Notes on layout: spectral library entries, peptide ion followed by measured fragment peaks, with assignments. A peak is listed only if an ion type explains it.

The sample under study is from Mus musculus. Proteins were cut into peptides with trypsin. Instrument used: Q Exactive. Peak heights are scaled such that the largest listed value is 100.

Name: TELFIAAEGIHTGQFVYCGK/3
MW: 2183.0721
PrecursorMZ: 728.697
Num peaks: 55
120.08 39 immonium F
129.10 19 y1-H2O
130.09 9 y1-NH3
136.08 16 immonium Y
141.07 2 internal-TG-H2O
143.08 6 internal-AA
143.12 4 internal-GI-CO
147.11 9 y1
157.13 2 internal-IA-CO
159.08 5 internal-TG
171.11 2 internal-GI
173.09 2 internal-AE-CO
185.13 7 internal-IA
186.12 6 y2-H2O
187.07 5 internal-EG
201.09 2 internal-AE
203.10 65 a2
204.13 21 y2
213.09 4 b2-H2O
215.14 7 internal-EL-CO
231.10 100 b2
233.16 36 internal-LF-CO
239.11 4 internal-HT
243.13 4 internal-EL
251.15 2 internal-IH
256.16 5 internal-IAA
258.11 5 internal-AEG
261.16 27 internal-LF
272.12 2 internal-AAE
307.14 26 y3
326.17 6 b3-H2O
329.14 5 internal-AAEG
332.20 6 internal-FIA
344.18 26 b3
371.19 2 internal-AEGI
403.23 2 internal-FIAA
463.25 4 a4
470.21 27 y4
491.25 4 b4
561.26 2 y10-H2O^2
569.27 7 y5
570.27 4 y10^2
655.32 2 y12^2
716.34 5 y6
755.36 4 y14^2
790.88 3 y15^2
847.42 4 y16^2
901.42 10 y8
1002.47 13 y9
1121.52 2 y10-H2O
1139.53 17 y10
1309.63 6 y12
1438.67 4 y13
1509.71 3 y14
1580.74 4 y15
Estimated confidence: 99%